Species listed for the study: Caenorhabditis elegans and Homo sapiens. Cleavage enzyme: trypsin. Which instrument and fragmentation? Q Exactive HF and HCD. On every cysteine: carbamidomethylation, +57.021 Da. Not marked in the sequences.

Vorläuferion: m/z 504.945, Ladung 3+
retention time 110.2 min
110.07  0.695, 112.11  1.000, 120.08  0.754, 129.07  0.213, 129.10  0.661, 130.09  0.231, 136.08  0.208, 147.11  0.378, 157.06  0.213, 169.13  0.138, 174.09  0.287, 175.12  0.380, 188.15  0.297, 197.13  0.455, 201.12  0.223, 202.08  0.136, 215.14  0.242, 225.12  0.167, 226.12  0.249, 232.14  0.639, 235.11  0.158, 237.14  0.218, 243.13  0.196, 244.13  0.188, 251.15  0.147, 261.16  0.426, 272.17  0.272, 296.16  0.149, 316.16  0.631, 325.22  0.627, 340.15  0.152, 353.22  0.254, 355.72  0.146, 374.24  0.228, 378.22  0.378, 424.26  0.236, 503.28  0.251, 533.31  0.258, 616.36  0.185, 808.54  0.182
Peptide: NSFVHLAQIELNK, probability 99%
Elemental formula: C68H109N19O20
From protein: LRRCT domain-containing protein (lron-8, Q9N5D7)
Protein positions: 151-163
Organism: Caenorhabditis elegans
Ions assigned:
  110.07 Imm-H
  120.08 Imm-F
  129.10 y1-18
  130.09 y1-17
  147.11 y1
  174.09 a2
  202.08 b2
  244.13 y2-17
  261.16 y2
  374.24 y3
  503.28 y4
  533.31 y9^2+
  616.36 y5